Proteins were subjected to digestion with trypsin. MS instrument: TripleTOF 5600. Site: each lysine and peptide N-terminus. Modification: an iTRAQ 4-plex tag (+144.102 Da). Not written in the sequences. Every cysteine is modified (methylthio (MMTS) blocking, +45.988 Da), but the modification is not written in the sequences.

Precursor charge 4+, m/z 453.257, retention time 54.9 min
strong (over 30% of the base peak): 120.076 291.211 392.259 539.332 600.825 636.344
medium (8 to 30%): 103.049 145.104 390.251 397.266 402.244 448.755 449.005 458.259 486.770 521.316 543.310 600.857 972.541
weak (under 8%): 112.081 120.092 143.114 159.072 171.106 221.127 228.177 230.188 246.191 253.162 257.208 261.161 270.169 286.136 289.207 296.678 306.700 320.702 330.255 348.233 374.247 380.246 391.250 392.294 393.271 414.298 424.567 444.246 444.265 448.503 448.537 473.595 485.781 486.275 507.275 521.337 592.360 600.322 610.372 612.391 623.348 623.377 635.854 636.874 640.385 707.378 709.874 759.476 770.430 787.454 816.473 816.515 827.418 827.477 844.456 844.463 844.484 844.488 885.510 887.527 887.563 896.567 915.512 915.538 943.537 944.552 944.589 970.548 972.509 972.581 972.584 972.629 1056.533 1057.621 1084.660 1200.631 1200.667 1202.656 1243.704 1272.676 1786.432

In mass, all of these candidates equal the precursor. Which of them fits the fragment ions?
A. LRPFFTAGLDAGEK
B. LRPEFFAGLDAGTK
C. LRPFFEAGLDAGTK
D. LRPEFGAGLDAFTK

LRPEFGAGLDAFTK, option D.

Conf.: 99%
Peak annotations: 392.259 -> y2, 600.825 -> b10(2+), 636.344 -> b11(2+), 291.211 -> y1, 539.332 -> y3, 486.770 -> b8(2+), 972.541 -> b8, 448.755 -> p-H2O(4+), 458.259 -> b7(2+), 397.266 -> b2-NH3, 449.005 -> p-NH3(4+), 543.310 -> b9(2+), 521.316 -> y3-H2O, 844.484 -> b6, 270.169 -> y3(2+), 374.247 -> y2-H2O, 612.391 -> a4, 640.385 -> b4, 915.512 -> b7, 610.372 -> y4, 1200.667 -> b10, 320.702 -> b4(2+), 414.298 -> b2, 787.454 -> b5, 592.360 -> y4-H2O, 709.874 -> b12(2+), 286.136 -> int. GLD, 296.678 -> y4-H2O(2+), 770.430 -> b5-NH3, 261.161 -> y3-H2O(2+), 707.378 -> y5-H2O